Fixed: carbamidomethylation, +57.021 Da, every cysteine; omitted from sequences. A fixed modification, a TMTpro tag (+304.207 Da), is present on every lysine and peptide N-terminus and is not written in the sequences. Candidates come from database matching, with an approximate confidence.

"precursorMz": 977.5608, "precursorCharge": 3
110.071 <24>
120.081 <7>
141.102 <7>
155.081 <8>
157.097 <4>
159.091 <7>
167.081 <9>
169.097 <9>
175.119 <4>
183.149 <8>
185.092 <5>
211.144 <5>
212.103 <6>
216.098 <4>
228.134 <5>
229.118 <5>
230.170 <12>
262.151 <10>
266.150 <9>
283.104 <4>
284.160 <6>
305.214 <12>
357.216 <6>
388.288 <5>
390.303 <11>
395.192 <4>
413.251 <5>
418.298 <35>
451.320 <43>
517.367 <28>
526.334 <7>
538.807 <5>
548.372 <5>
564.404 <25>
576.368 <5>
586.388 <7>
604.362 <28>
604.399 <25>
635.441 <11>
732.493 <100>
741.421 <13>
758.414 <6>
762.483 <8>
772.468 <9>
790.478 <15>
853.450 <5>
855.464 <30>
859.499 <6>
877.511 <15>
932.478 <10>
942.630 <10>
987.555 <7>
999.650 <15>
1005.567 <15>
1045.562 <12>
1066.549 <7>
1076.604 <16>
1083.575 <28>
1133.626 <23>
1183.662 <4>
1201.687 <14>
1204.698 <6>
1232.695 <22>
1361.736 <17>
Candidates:
* IVSWSQAGVEPSVMGVGPIPAIK (prob. 99%)
Calculated mass: 2929.6596 Da
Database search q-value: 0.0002
Order not shown by the fragments: P11-V16, P18-I19
Fragment annotation: 141.102 [internal PA-CO]; 155.081 [internal GP]; 157.097 [internal GV]; 159.091 [W immonium]; 167.081 [internal PS-H2O]; 169.097 [internal PA]; 183.149 [internal PI-CO]; 185.092 [internal PS]; 211.144 [internal PI]; 216.098 [internal SQ]; 228.134 [internal AGV]; 229.118 [internal VE]; 266.150 [internal PSV-H2O]; 284.160 [internal PSV]; 305.214 [intact tag]; 390.303 [a1]; 418.298 [b1]; 451.320 [y1]; 517.367 [b2]; 564.404 [y2]; 586.388 [b3-H2O]; 604.399 [b3]; 635.441 [y3]; 732.493 [y4]; 762.483 [a4]; 772.468 [b4-H2O]; 790.478 [b4]; 859.499 [b5-H2O]; 877.511 [b5]; 942.630 [y6]; 987.555 [b6-H2O]; 999.650 [y7]; 1005.567 [b6]; 1076.604 [b7]; 1133.626 [b8]; 1204.698 [a9]; 1232.695 [b9]; 1361.736 [b10]

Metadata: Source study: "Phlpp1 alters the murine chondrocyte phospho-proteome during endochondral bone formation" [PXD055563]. The sample under study is from Mus musculus. Experimental condition: material: chondrocytes; extract: total protein (unenriched); fraction: 07. Proteolysis was carried out with trypsin. MS instrument: Orbitrap Fusion Lumos.